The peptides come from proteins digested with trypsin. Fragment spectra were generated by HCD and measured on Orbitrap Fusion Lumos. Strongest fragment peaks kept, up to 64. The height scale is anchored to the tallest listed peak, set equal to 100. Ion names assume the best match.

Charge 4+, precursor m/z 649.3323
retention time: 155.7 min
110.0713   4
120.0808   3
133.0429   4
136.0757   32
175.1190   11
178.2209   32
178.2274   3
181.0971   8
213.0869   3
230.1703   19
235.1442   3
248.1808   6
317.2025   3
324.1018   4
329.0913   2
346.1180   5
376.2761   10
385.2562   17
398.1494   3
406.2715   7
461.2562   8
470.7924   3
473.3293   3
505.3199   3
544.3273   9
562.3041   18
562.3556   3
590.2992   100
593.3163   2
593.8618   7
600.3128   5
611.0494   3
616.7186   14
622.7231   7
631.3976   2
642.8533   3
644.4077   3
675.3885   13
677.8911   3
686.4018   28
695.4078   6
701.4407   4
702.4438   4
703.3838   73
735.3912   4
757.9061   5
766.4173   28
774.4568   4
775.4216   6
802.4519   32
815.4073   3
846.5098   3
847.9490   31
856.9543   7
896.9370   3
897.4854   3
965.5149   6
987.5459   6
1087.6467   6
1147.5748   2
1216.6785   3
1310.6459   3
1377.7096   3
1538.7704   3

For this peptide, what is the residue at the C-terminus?
R = arginine.

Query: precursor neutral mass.
Neutral mass = 4 × (m/z − 1.00728) = 2593.300 Da.

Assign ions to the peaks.
590.2992 (b4) | 703.3838 (b5) | 136.0757 (imm(Y)) | 802.4519 (b6) | 847.9490 (y12-98(2+)) | 766.4173 (y11-98(2+)) | 686.4018 (y10-98(2+)) | 230.1703 (tag ion) | 562.3041 (a4) | 385.2562 (y3) | 675.3885 (a5) | 175.1190 (y1) | 544.3273 (y7-98(2+)) | 461.2562 (b3) | 593.8618 (y8-98(2+)) | 406.2715 (y5-98(2+)) | 965.5149 (b7) | 1087.6467 (y7-98) | 346.1180 (C(cam)GQ internal) | 133.0429 (imm(C(cam))) | 324.1018 (YC(cam) internal) | 774.4568 (a6) | 735.3912 (y10(2+)) | 470.7924 (y6-98(2+)) | 897.4854 (y13-98(2+)) | 120.0808 (imm(F)) | 815.4073 (y11(2+)) | 317.2025 (b1) | 642.8533 (y8(2+)) | 896.9370 (y12(2+)) | 593.3163 (y7(2+))

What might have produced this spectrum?
(tmt)-SSGEIVYC(cam)GQVFEK(tmt)S(ph)PLR
Match confidence: firm, 99%
Not ruled out: nothing close

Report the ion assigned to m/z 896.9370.
mz=896.9370; ion=y12(2+); description=the last 12 residues (YCGQVFEKSPLR), charge 2+

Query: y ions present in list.
y1, y3, y7, y8, y10, y11 and y12.